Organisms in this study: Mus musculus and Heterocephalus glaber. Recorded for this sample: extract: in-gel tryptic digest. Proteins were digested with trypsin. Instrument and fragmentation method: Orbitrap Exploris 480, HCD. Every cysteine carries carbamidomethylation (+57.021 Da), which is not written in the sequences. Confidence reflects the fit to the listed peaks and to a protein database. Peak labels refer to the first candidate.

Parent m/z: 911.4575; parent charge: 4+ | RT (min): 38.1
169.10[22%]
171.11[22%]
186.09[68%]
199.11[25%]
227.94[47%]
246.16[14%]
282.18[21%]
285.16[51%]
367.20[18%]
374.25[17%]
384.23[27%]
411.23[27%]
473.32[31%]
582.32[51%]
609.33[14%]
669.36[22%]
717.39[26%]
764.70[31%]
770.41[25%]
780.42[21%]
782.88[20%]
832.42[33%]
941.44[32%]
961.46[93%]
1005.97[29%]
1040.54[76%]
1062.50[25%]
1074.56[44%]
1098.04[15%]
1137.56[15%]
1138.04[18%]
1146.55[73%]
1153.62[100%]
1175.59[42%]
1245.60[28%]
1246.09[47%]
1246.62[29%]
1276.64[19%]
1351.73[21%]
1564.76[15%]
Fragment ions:
- 1153.62: b11
- 961.46: y8
- 1040.54: b10
- 1146.55: y21²⁺
- 186.09: b2
- 285.16: b3
- 582.32: internal PKENI
- 1074.56: y9
- 1175.59: y10
- 832.42: y7
- 941.44: y17²⁺
- 764.70: y21³⁺
- 473.32: y4
- 1005.97: y18²⁺
- 1245.60: y23²⁺
- 384.23: b4
- 411.23: internal PALE
- 717.39: y6
- 1062.50: y19²⁺
- 199.11: internal PT
- 169.10: internal PA
- 669.36: b7
- 171.11: internal PT-CO
- 282.18: internal PAL
- 780.42: b8-NH3
- 1351.73: b13
- 782.88: y14²⁺
- 1276.64: y11
- 367.20: b4-NH3
- 1138.04: y21-NH3²⁺
- 374.25: y3
- 1098.04: y20²⁺
- 1564.76: y14
- 1137.56: y21-H2O²⁺
- 246.16: y2
- 609.33: internal PTPALE
Top candidate: ANVVTSPKENIPTPALESTESSNTTIEDEDVKAR
Chance of being right: 0.99
Alternatives: nothing close
Share of listed intensity explained: 89% | Bond coverage: 21 of 33 | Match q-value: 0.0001 | Organism: Mus musculus | Precursor neutral mass: 3641.801 Da | Order not fixed by the main ion series: A1-N2, T5-P7, K8-N10, P12-T13, S18-E20, S21-N23, E29-D30, A33-R34